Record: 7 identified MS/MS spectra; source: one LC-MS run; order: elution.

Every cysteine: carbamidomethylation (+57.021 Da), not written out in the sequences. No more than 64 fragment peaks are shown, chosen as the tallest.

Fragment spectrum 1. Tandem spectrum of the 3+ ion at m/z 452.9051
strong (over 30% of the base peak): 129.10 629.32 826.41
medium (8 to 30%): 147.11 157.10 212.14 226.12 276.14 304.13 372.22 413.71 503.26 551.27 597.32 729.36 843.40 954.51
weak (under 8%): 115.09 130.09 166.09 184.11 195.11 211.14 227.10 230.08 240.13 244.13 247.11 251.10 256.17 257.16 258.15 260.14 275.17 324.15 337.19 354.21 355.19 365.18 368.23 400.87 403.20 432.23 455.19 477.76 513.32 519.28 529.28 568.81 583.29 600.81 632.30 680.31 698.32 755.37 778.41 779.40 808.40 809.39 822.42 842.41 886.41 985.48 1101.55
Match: VGVM[Oxidation]KPPEMPQK, probability 0.99
Modifications: oxidation on M4
Backbone bonds with an ion: 11 of 11
Taxon: Homo sapiens
Order not fixed by the main ion series: none
Ions assigned: a2 at 129.10; y1-NH3 at 130.09; y1 at 147.11; b2 at 157.10; PP internal at 195.11; PQ internal at 226.12; PE internal at 227.10; VM[Oxidation] internal at 247.11; b3 at 256.17; y2-H2O at 257.16; y2 at 275.17; M[Oxidation]K internal at 276.14; GVM[Oxidation] internal at 304.13; PPE internal at 324.15; y3-H2O at 354.21; y3-NH3 at 355.19; y6^2 at 365.18; y3 at 372.22; y10^3 at 400.87; b4 at 403.20; y7^2 at 413.71; GVM[Oxidation]K internal at 432.23; PPEM internal at 455.19; y8^2 at 477.76; y4 at 503.26; y9-CH4SO^2 at 519.28; y9^2 at 551.27; y10-CH4SO^2 at 568.81; y11-CH4SO^2 at 597.32; y10^2 at 600.81; y11^2 at 629.32; y5 at 632.30; PPEMPQ internal at 680.31; y6 at 729.36; y7-H2O at 808.40; y7 at 826.41; y8 at 954.51; b9 at 985.48; y9 at 1101.55

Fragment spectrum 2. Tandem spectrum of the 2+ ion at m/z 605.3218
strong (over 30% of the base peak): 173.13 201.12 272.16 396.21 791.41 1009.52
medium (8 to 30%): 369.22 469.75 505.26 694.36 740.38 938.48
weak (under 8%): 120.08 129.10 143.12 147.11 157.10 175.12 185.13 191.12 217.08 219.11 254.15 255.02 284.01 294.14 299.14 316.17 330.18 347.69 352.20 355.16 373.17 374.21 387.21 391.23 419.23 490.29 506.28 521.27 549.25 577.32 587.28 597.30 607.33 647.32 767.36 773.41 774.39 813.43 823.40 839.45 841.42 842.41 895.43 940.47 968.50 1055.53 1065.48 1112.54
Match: TVAFPSTHPPR, probability 0.99
Modifications: none
Backbone bonds with an ion: 8 of 10
Taxon: Homo sapiens
Order not fixed by the main ion series: T1-V2
Ions assigned: imm F at 120.08; a2 at 173.13; y1 at 175.12; AF-CO internal at 191.12; b2 at 201.12; AF internal at 219.11; b3-H2O at 254.15; b3 at 272.16; AFP internal at 316.17; y6^2 at 347.69; y3-NH3 at 352.20; y3 at 369.22; y7-H2O^2 at 387.21; a4 at 391.23; y7^2 at 396.21; b4 at 419.23; y9^2 at 505.26; y4 at 506.28; y5 at 607.33; y6 at 694.36; y7-H2O at 773.41; y7-NH3 at 774.39; y7 at 791.41; a8 at 813.43; b8-H2O at 823.40; b8 at 841.42; y9 at 1009.52

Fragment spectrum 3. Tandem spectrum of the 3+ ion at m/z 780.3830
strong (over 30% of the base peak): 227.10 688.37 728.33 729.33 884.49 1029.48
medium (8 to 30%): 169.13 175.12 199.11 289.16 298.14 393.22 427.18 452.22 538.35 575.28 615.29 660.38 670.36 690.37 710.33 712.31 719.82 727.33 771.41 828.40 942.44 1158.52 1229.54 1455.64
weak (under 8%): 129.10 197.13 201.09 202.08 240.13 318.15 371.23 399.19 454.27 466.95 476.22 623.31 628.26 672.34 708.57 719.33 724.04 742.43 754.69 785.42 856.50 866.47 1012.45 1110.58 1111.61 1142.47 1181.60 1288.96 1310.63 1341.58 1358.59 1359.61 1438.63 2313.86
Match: KESMVIPVPEAESNVNYYNR, probability 0.99
Modifications: none
Backbone bonds with an ion: 16 of 19
Taxon: Homo sapiens
Order not fixed by the main ion series: K1-M4
Ions assigned: PV-CO internal at 169.13; y1 at 175.12; PV internal at 197.13; PE-CO internal at 199.11; EA internal at 201.09; SN internal at 202.08; PE internal at 227.10; b2-H2O at 240.13; y2 at 289.16; PEA internal at 298.14; SMV internal at 318.15; b7^2 at 393.22; PEAE internal at 427.18; y3 at 452.22; b4 at 476.22; b5 at 575.28; y4 at 615.29; PVPEAE internal at 623.31; PEAESN internal at 628.26; a6 at 660.38; b6-H2O at 670.36; b6 at 688.37; y5-NH3 at 712.31; y12-H2O^2 at 719.33; y12-NH3^2 at 719.82; y12^2 at 728.33; y5 at 729.33; b7 at 785.42; y6 at 828.40; a8 at 856.50; b8-H2O at 866.47; b8 at 884.49; y7 at 942.44; y8-NH3 at 1012.45; y8 at 1029.48; b10 at 1110.58; y9 at 1158.52; y10 at 1229.54; y11-NH3 at 1341.58; y11 at 1358.59; y12-NH3 at 1438.63; y12 at 1455.64

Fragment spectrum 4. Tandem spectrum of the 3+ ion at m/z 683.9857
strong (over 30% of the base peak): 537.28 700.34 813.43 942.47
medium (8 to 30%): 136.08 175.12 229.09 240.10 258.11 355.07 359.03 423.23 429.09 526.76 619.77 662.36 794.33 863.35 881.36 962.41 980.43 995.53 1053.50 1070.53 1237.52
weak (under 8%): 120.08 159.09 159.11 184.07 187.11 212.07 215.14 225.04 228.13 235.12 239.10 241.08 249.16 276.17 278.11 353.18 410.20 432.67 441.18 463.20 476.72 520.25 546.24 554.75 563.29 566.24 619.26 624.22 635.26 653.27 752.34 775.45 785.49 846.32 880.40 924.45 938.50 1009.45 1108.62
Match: N[Deamidated]NPHCGLSVQEIYNFTR, probability 0.90 / NN[Deamidated]PHCGLSVQEIYNFTR, probability 0.10
These differ only in where the modification sits.
Modifications: deamidation on N1
Backbone bonds with an ion: 11 of 16
Taxon: Homo sapiens
Order not fixed by the main ion series: N1-C5, G6-L7
Ions assigned, assuming the first: imm F at 120.08; imm Y at 136.08; SV-CO internal at 159.11; y1 at 175.12; SV internal at 187.11; b2-H2O at 212.07; VQ internal at 228.13; PH internal at 235.12; QE-H2O internal at 240.10; QE internal at 258.11; y2 at 276.17; YN internal at 278.11; y3 at 423.23; b8-NH3^2 at 432.67; b8^2 at 441.18; y4-NH3 at 520.25; y8-H2O^2 at 526.76; y4 at 537.28; b10-NH3^2 at 546.24; b10^2 at 554.75; b11^2 at 619.26; b11^2 M+1 at 619.77; b5 at 624.22; y5 at 700.34; b7 at 794.33; y6 at 813.43; b8-H2O at 863.35; b8 at 881.36; y7-H2O at 924.45; y7 at 942.47; b9-H2O at 962.41; b9 at 980.43; y8-NH3 at 1053.50; y8 at 1070.53; b11 at 1237.52

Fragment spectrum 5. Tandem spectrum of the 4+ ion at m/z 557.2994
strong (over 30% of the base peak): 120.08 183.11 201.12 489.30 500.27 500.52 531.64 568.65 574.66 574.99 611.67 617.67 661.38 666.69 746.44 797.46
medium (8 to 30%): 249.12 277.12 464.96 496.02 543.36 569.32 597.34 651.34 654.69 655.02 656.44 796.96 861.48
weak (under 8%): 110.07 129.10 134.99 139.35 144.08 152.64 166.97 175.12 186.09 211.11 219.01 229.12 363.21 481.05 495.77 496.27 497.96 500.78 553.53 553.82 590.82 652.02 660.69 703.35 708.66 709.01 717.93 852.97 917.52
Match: EVFEETGIKSEFRSVLSIR, probability 0.99
Modifications: none
Backbone bonds with an ion: 11 of 18
Taxon: Homo sapiens
Order not fixed by the main ion series: E1-V2, F12-I18
Ions assigned: imm F at 120.08; y1 at 175.12; a2 at 201.12; b2-H2O at 211.11; b2 at 229.12; FE-CO internal at 249.12; FE internal at 277.12; y8^2 at 489.30; y13^3 at 497.96; y14^3 at 531.64; y9^2 at 553.82; y15^3 at 574.66; y15^3 M+1 at 574.99; y10^2 at 597.34; y16^3 at 617.67; y11^2 at 661.38; y17^3 at 666.69; y12^2 at 717.93; y13^2 at 746.44; y14^2 at 796.96; y14^2 M+1 at 797.46; y15-NH3^2 at 852.97; y15^2 at 861.48

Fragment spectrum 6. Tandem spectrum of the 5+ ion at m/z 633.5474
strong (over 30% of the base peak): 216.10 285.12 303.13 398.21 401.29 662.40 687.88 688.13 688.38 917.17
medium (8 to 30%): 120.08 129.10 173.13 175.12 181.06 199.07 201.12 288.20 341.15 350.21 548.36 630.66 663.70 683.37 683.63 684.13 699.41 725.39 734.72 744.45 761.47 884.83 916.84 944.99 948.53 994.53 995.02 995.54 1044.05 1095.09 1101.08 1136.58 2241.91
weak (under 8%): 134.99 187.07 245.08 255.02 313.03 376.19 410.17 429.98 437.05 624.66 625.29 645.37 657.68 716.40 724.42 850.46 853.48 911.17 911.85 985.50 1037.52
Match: SQSLPGADSLLAKPIDKQHTDTVVNFLIR, probability 0.90
Modifications: none
Backbone bonds with an ion: 11 of 28
Taxon: Homo sapiens
Order not fixed by the main ion series: S1-Q2, P5-K13, I15-V23
Ions assigned: imm F at 120.08; y1 at 175.12; b2-NH3 at 199.07; b2 at 216.10; b3-H2O at 285.12; y2 at 288.20; b3 at 303.13; PGAD internal at 341.15; b4-H2O at 398.21; y3 at 401.29; y4 at 548.36; y5-NH3 at 645.37; y5 at 662.40; b14^2 at 683.37; y6-NH3 at 744.45; y6 at 761.47; y25^3 at 916.84; y16^2 at 948.53

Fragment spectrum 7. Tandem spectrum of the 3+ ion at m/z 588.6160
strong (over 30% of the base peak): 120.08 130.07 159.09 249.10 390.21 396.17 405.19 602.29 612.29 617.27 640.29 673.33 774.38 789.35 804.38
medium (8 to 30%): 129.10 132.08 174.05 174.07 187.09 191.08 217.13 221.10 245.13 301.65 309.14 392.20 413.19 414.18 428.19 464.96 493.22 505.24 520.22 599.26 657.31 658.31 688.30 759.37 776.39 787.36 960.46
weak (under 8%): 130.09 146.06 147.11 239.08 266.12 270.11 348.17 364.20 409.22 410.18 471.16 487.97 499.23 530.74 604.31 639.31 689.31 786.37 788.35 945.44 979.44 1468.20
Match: QHFPFFWTAPDGWK, probability 0.99
Modifications: none
Backbone bonds with an ion: 10 of 13
Taxon: Homo sapiens
Order not fixed by the main ion series: Q1-H2, P4-F5, G12-W13
Ions assigned: imm F at 120.08; y1-H2O at 129.10; y1-NH3 at 130.09; y1 at 147.11; imm W at 159.09; FP-CO internal at 217.13; FP internal at 245.13; b2-NH3 at 249.10; b2 at 266.12; PDG internal at 270.11; y5^2 at 301.65; y3 at 390.21; FPF internal at 392.20; b3-NH3 at 396.17; b3 at 413.19; b4-NH3 at 493.22; y4 at 505.24; y5 at 602.29; b5-H2O at 639.31; b5-NH3 at 640.29; b5 at 657.31; y6 at 673.33; y7 at 774.38; a6 at 776.39; b6-H2O at 786.37; b6-NH3 at 787.36; b6 at 804.38; y8 at 960.46

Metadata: The sample is from Homo sapiens. Protease for the digest: trypsin. Fragmentation used: HCD.